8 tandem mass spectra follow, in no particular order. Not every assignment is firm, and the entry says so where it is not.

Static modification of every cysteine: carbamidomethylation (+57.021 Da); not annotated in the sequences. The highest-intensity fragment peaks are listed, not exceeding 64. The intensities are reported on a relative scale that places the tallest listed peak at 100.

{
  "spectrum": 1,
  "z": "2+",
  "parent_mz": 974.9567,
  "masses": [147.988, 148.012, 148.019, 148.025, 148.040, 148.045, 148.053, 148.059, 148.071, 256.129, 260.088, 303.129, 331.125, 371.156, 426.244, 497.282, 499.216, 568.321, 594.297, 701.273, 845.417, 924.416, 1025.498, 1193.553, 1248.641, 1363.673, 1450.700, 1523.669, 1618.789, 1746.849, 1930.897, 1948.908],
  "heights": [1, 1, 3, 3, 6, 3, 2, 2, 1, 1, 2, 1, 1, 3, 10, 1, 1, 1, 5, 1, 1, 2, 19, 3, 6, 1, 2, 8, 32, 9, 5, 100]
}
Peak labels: 426.24 y4, 497.28 y5 +A, 568.32 y6 +A, 1025.50 y11, 1248.64 y13 +SK(+8.01), 1363.67 y14 +D, 1450.70 y15 +S, 1618.79 y17 +PA, 845.42 y18(2+) +A, 1746.85 y19 +G, 260.09 b3 +SDG, 331.13 b4 +A, 499.22 b6 +PA, 701.27 b8 +SD, 924.42 b10 +SK(+8.01), 1523.67 b17, 303.13 a4, 1948.91 p, 256.13 internal PAS, 371.16 internal PASD, 594.30 internal PASDSK(+8.01)
Peptide: SDGAPASDSK(+8.01)PGSSEAAPSSK(+8.01), 0.99
Modifications: a heavy SILAC label on K10 and a heavy SILAC label on K21; Calculated mass: 1947.8992 Da; Precursor error: -0.2 ppm; Cleavages seen: 10 of 20; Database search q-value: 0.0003

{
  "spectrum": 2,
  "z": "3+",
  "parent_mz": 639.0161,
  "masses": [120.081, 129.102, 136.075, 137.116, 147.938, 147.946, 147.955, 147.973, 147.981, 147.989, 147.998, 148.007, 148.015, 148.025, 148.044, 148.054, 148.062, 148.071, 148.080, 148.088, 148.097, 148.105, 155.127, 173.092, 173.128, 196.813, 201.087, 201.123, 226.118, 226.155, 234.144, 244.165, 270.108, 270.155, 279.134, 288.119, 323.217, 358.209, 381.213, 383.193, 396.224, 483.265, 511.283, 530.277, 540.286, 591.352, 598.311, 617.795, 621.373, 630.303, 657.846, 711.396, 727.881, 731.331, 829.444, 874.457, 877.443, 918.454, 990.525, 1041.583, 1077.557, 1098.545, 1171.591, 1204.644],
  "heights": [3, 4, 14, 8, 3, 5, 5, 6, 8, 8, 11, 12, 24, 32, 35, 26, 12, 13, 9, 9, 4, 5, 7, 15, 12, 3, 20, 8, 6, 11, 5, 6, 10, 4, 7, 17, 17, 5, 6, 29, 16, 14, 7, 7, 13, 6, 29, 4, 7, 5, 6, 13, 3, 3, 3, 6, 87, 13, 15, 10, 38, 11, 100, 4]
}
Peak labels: 155.13 y1 +K(+8.01), 323.22 y3 +PA, 511.28 y5 +GM, 598.31 y6 +S, 711.40 y7 +L, 874.46 y8 +Y, 727.88 y14(2+), 1041.58 b10, 1204.64 b11 +Y, 137.12 y1-H2O, 136.08 imm. Y
Peptide: VK(+8.01)PQPPLSDAYLSGMPAK(+8.01), 0.90
Modifications: a heavy SILAC label on K2 and a heavy SILAC label on K18; Calculated mass: 1914.0256 Da; Precursor error: +0.5 ppm; Cleavages seen: 7 of 17; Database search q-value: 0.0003

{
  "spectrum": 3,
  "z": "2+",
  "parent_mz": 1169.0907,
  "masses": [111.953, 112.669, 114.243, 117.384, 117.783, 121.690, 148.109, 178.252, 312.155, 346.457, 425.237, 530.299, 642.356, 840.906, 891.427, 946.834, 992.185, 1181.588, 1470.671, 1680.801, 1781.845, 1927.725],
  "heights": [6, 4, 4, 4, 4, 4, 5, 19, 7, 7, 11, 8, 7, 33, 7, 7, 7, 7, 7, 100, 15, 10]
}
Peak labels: 1181.59 y10, 1470.67 y12 +CE, 1680.80 y14 +PL, 840.91 y14(2+), 1781.85 y15 +T, 891.43 y15(2+), 425.24 b4-H2O
Peptide: LLESLTPLCEDDNQAQEIIK(+8.01), 0.60; alternatively something else, 0.40

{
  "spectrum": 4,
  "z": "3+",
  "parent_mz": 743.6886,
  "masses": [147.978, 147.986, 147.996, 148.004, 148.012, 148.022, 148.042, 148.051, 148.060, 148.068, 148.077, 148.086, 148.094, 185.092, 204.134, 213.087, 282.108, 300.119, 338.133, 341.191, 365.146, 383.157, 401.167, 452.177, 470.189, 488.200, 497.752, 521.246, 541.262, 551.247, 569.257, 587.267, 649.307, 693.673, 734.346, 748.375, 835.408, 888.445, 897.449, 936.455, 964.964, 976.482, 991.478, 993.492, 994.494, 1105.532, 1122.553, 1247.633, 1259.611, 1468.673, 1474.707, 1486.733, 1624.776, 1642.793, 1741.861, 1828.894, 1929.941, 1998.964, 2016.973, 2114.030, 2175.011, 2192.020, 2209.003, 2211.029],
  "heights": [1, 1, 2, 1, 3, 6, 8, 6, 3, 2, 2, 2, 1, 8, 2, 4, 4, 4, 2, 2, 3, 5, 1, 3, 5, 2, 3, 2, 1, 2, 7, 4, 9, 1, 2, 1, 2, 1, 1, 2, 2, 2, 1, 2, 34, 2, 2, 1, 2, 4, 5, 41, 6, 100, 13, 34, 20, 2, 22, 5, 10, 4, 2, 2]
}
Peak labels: 341.19 y3 +GEK(+8.01), 897.45 y8, 994.49 y9 +P, 497.75 y9(2+), 1122.55 y10 +Q, 1259.61 y11 +H, 1474.71 y14 +SGA, 1642.79 y16 +PA, 1741.86 y17 +V, 1828.89 y18 +S, 1929.94 y19 +T, 2016.97 y20 +S, 2114.03 y21 +P, 213.09 b2 +DP, 300.12 b3 +S, 401.17 b4 +T, 488.20 b5 +S, 587.27 b6 +V, 976.48 y9-H2O, 1105.53 y10-NH3, 1624.78 y16-H2O, 1998.96 y20-H2O, 282.11 b3-H2O, 383.16 b4-H2O, 470.19 b5-H2O, 569.26 b6-H2O, 185.09 a2, 521.25 internal PASGAH
Peptide: DPSTSVPASGAHQPPQTTEGEK(+8.01), 0.99
Modifications: a heavy SILAC label on K22; Calculated mass: 2228.0437 Da; Precursor error: +0.1 ppm; Cleavages seen: 12 of 21; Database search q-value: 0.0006

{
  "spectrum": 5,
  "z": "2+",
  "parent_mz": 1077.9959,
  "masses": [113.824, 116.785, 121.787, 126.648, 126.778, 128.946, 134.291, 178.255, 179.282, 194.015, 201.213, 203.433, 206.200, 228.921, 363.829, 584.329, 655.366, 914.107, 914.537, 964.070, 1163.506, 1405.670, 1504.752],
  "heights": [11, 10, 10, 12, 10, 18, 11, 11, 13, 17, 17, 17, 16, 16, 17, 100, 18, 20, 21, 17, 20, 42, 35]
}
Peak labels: 584.33 y5, 655.37 y6 +A, 1405.67 y13, 1504.75 y14 +V
Peptide: YAACNAVGQMATDFAPGFQK(+8.01), 0.60; alternatively something else, 0.40

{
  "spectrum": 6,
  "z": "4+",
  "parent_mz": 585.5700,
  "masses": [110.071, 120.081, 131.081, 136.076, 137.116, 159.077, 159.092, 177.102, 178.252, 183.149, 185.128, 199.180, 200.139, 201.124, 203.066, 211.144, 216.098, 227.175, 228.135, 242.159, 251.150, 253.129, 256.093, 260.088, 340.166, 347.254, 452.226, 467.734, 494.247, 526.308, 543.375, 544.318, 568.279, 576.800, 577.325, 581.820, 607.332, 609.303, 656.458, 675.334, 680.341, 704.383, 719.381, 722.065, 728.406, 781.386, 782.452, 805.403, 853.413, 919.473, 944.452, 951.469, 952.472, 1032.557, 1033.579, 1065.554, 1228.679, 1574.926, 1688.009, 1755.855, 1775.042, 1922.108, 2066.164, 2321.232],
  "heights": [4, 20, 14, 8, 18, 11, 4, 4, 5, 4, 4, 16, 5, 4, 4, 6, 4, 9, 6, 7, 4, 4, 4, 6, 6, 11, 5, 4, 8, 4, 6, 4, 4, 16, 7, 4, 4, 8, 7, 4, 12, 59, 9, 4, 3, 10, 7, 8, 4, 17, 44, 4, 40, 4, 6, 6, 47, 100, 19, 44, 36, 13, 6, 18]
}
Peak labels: 242.16 y2 +SK(+8.01), 494.25 y4 +HD, 607.33 y5 +I, 704.38 y6 +P, 919.47 y8 +SQ, 1032.56 y9 +I, 1228.68 y11 +PV, 1574.93 y14 +PLK(+8.01), 1688.01 y15 +L, 1775.04 y16 +S, 1922.11 y17 +F, 2066.16 y19 +GS, 1033.58 y19(2+), 159.08 b2 +AS, 137.12 y1-H2O, 256.09 b3-H2O, 131.08 a2, 183.15 internal LP-CO, 201.12 internal SL, 203.07 internal SD, 211.14 internal LP, 216.10 internal SQ, 251.15 internal IH, 260.09 internal SDG, 347.25 internal PLK(+8.01), 543.38 internal PLK(+8.01)PV, 656.46 internal PLK(+8.01)PVI, 110.07 imm. H, 120.08 imm. F
Peptide: ASDGSFSLPLK(+8.01)PVISQPIHDSK(+8.01), 0.99
Modifications: a heavy SILAC label on K11 and a heavy SILAC label on K22; Calculated mass: 2338.2504 Da; Precursor error: +0.2 ppm; Cleavages seen: 13 of 21; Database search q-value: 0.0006

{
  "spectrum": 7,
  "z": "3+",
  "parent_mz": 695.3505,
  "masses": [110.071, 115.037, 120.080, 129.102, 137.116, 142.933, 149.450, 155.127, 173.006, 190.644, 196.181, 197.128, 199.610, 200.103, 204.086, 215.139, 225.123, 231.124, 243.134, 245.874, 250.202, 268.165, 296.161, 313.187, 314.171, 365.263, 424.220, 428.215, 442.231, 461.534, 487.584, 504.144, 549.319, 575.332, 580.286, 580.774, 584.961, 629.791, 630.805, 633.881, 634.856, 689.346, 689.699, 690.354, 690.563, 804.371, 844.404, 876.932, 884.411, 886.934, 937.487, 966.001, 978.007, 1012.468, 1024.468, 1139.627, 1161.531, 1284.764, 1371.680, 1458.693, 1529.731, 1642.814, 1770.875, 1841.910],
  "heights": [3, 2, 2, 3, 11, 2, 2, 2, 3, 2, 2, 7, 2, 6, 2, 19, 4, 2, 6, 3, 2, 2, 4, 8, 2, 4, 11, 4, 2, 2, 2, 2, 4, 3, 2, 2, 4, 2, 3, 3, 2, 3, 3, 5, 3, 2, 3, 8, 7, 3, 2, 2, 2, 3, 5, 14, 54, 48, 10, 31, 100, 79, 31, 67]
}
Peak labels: 155.13 y1 +K(+8.01), 549.32 y4 +EK(+8.01)E, 1458.69 y12, 1529.73 y13 +A, 1642.81 y14 +I, 1770.88 y15 +Q, 1841.91 y16 +A, 978.01 y17(2+) +L, 243.13 b2 +EL, 314.17 b3 +A, 442.23 b4 +Q, 137.12 y1-H2O, 876.93 y15-H2O(2+), 225.12 b2-H2O, 296.16 b3-H2O, 424.22 b4-H2O, 215.14 a2, 689.35 p-H2O(3+), 200.10 internal AQ, 313.19 internal LAQ
Peptide: ELAQIAGR(+10.01)PTEDEDEK(+8.01)EK(+8.01), 0.90
Modifications: a heavy SILAC label on R8, a heavy SILAC label on K16 and a heavy SILAC label on K18; Calculated mass: 2083.0280 Da; Precursor error: +0.8 ppm; Cleavages seen: 8 of 17; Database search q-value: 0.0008

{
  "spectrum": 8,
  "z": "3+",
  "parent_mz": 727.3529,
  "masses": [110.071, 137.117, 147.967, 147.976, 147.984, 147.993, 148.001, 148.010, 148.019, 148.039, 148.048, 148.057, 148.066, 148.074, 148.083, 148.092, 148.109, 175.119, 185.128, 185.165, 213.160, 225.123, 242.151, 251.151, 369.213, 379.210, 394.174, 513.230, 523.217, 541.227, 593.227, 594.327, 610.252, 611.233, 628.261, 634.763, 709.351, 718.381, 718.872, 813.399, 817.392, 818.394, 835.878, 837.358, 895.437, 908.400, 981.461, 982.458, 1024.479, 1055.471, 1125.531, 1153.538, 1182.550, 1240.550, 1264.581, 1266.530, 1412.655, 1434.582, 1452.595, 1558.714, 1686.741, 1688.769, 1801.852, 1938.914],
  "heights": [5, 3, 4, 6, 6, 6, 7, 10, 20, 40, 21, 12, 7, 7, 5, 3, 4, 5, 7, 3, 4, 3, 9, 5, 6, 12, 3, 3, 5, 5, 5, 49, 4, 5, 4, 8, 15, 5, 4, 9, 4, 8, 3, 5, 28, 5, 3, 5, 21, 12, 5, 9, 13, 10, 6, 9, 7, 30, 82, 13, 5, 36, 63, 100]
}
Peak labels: no assignments
Peptide: none found

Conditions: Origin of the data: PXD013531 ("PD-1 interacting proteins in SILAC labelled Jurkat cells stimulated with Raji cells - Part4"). Taxonomy: Homo sapiens. The study identifies proteins that interact with PD-1 in Jurkat T cells expressing Twin-Strep-tagged PD-1 after contact with SILAC heavy-labelled Raji B cells, expressing or lacking PD-L1, that present the superantigen SEE. Cells were analysed before stimulation and after 2 min of stimulation, in three independent replicates. Jurkat-PD-1-OST cells mixed with SILAC heavy (Lys8/Arg10) Raji cells plus SEE, lysed in n-dodecyl-β-maltoside, Strep-Tactin affinity purification, trypsin digestion; Orbitrap Fusion Lumos HCD data-dependent acquisition. Enzyme used for proteolysis: trypsin. The spectra were recorded on Orbitrap Fusion Lumos. Where isotope peaks gave a fragment's charge, it was converted to its singly charged m/z.